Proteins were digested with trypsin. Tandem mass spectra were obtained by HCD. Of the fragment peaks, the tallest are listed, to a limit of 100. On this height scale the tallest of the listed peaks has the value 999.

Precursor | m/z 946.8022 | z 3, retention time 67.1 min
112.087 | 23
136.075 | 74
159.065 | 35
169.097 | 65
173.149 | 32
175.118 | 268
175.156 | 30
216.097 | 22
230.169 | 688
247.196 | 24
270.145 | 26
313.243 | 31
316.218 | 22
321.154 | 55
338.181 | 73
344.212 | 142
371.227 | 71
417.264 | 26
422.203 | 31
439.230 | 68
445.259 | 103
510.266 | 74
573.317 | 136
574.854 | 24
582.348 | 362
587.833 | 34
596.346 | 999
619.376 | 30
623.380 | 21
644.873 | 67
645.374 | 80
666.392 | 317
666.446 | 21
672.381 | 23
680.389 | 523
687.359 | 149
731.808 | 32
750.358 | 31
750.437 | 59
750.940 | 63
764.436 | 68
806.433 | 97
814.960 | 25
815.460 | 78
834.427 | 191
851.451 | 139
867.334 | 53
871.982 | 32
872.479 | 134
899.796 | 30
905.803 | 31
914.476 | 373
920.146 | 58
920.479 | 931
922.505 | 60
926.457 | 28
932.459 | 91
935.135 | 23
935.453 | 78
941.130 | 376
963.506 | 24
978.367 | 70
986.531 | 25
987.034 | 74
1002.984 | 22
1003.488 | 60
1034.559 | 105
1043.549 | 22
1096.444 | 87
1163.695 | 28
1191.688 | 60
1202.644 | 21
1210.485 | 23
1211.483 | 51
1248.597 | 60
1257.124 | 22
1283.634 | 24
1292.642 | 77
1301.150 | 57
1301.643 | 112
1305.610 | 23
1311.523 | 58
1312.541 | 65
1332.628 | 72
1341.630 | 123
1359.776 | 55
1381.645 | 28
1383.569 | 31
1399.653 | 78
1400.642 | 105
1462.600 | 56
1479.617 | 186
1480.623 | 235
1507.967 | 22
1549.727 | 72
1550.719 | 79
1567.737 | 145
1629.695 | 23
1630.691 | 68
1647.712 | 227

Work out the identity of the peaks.
175.12 [y1], 338.18 [y2], 439.23 [y3], 510.27 [y4], 867.33 [y6], 1096.44 [y8], 1210.49 [y9], 1311.52 [y10], 1479.62 [y12], 1647.71 [y14], 1002.98 [y15++], 344.21 [b1], 445.26 [b2], 573.32 [b3], 687.36 [b4], 834.43 [b5], 1191.69 [b6], 596.35 [b6++], 644.87 [b7++], 1359.78 [b8], 680.39 [b8++], 764.44 [b10++], 814.96 [b11++], 871.98 [b12++], 922.51 [b13++], 986.53 [b14++], 1043.55 [b15++], 1332.63 [b19++], 321.15 [y2-NH3], 422.20 [y3-NH3], 978.37 [y7-NH3], 1462.60 [y12-NH3], 731.81 [y12-NH3++], 1629.70 [y14-H2O], 1630.69 [y14-NH3], 587.83 [b6-NH3++], 1034.56 [b15-H2O++], 316.22 [a1], 417.26 [a2], 806.43 [a5], 1163.70 [a6], 941.13 [precursor-NH3+++], 169.10 [internal PA], 216.10 [internal TN], 270.15 [internal PAT], 619.38 [internal NFK(tmt)], 112.09 [imm R-NH3], 136.08 [imm Y], 230.17 [intact tag], 645.37 [b7++ 13C], 1480.62 [y12 13C]

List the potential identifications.
(tmt)-NTQNFK(tmt)PAPATNTQNY(ph)ATYR, 99%

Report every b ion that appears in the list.
b1, b2, b3, b4, b5, b6, b7, b8, b10, b11, b12, b13, b14, b15 and b19.